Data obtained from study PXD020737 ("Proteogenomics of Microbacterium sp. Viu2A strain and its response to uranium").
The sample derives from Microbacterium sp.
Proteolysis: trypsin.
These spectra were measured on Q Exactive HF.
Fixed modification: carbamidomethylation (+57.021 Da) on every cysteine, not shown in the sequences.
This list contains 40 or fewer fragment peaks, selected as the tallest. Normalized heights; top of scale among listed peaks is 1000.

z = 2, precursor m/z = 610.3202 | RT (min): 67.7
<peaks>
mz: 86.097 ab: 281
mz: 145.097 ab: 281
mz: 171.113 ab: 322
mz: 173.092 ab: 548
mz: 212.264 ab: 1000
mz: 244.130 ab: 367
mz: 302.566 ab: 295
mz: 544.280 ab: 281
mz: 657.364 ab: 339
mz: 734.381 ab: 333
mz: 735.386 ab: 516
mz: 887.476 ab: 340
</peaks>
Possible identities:
- TAAEIPDLYAR, 0.90
Mods: none
Molecular formula: C54H86N14O18
Monoisotopic mass: 1218.6245 Da
Mass error: +1.1 ppm
Matched intensity: 37%
Bonds covered: 3 of 10
Order not shown by the fragments: T1-A2, E4-I5, P6-R11
Matched peaks: 734.381: y6; 173.092: b2; 244.130: b3; 145.097: a2; 86.097: Imm-L/I